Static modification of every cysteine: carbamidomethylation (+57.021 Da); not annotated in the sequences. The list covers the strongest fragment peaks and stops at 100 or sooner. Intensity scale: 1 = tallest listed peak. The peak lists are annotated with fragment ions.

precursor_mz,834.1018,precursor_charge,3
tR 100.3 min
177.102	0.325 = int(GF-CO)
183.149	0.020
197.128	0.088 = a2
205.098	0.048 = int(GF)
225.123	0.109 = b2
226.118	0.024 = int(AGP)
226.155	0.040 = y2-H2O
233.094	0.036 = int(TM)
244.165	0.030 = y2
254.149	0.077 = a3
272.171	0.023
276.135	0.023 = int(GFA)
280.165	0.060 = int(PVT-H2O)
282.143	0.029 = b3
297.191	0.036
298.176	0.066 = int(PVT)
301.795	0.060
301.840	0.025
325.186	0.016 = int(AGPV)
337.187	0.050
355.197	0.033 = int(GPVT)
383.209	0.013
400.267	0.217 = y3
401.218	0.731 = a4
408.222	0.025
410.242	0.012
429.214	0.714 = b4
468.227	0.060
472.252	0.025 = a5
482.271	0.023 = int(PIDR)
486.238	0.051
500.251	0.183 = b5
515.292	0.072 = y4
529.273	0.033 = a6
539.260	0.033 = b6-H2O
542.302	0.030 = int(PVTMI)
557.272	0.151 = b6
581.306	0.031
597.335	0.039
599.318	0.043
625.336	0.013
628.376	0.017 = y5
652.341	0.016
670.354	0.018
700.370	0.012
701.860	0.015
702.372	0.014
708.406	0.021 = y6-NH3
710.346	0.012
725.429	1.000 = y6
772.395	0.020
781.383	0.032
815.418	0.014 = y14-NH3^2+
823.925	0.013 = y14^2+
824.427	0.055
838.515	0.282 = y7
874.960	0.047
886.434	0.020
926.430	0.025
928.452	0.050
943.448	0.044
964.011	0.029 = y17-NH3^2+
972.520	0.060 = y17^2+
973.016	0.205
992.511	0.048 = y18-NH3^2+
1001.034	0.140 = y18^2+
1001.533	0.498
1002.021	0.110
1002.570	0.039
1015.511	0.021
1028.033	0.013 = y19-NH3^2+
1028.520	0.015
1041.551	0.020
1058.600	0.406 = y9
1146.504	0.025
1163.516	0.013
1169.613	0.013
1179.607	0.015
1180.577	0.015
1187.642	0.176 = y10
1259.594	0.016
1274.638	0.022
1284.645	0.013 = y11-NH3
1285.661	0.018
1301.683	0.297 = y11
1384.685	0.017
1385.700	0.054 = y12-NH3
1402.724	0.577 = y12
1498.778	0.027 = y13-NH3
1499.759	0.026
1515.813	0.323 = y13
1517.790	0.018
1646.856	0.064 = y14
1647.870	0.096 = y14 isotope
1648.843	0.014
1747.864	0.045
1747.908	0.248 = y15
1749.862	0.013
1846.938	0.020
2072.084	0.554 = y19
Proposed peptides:
- [-18.0106]-ELGFAGPVTMITNEGYLPIDRPK, 75%
Neutral mass: 2499.284 Da

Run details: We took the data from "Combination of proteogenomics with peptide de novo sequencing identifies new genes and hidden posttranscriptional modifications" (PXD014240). Species: Sordaria macrospora. Recorded for this sample: strain: R19027 (wild type); genotype: wild type; genome: PRJNA391581; material: mycelium; time: 7 days; medium: BMM liquid medium; method: trypsin digestion, pH 8. The proteins had been digested by trypsin.